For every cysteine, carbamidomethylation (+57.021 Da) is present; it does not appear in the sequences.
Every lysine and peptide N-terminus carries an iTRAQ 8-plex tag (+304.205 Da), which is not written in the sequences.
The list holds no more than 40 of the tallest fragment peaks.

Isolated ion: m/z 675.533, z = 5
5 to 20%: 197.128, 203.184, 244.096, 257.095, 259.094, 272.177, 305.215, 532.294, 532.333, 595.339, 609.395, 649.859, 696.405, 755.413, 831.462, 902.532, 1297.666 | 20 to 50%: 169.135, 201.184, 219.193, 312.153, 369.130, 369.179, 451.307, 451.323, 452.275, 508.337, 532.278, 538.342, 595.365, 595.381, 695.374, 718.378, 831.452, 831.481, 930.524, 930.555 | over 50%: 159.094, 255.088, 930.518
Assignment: FHELVPVDGLWIDMNEASNFCSGK (90%)
PTMs: only the fixed ones | Elemental formula: C137[13C]14H229N37[15N]2O44S2 | Backbone bonds with an ion: 9 of 23 | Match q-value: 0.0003 | Precursor neutral mass: 3372.629 Da
What each peak is:
m/z 451.323: y1
m/z 508.337: y2
m/z 595.365: y3
m/z 755.413: y4
m/z 452.275: b1
m/z 718.378: b3
m/z 831.462: b4
m/z 930.524: b5
m/z 649.859: b9++
m/z 902.532: a5
m/z 312.153: internal PVD
m/z 159.094: immonium W

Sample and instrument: The sample originates from Arachis hypogaea. The sample: run type: fraction series; material: shell; extract: high-pH reversed-phase peptide fraction; itraq channels: mixed treatment conditions. Digestion of the proteins employed trypsin. Run on TripleTOF 5600.